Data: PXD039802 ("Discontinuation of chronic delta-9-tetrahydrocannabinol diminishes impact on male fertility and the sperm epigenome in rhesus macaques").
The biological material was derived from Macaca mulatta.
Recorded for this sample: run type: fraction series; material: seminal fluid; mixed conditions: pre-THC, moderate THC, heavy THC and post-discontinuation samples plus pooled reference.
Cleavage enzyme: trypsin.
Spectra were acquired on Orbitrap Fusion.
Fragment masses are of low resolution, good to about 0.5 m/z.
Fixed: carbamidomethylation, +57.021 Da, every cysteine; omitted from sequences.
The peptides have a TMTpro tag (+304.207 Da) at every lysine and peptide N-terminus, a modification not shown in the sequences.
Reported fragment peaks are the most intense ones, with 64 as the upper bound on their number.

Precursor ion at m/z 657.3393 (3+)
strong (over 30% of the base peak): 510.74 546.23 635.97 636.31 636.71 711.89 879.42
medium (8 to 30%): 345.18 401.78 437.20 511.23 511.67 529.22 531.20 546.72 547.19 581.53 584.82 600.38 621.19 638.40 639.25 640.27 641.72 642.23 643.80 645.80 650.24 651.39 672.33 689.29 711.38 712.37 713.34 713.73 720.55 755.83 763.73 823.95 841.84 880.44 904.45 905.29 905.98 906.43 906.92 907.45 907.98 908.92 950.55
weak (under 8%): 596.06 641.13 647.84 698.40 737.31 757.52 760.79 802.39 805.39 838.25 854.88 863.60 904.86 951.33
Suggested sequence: SCHLAM[+15.9949]APNHAVVSR 0.99
PTMs: oxidation on M6; Elemental formula: C76[13C]7H137N25[15N]2O24S2; Calculated monoisotopic mass: 1968.9947 Da; Precursor error: +0.7 ppm; Share of listed intensity explained: 30%; Bonds covered: 9 of 14; Observed mass: 1968.996 Da; Order taken from the database: S1-H3, P8-H10, S14-R15
Marked peaks:
345.18 b3 2+
401.78 b4 2+
437.20 b5 2+
510.74 b6 2+
531.20 y5
546.23 b7 2+
584.82 y11 2+
641.72 y12 2+
689.29 b3
720.55 b10 2+
755.83 b11 2+
802.39 b4
805.39 b12 2+
854.88 b13 2+
879.42 y8
880.44 y8 13C
950.55 y9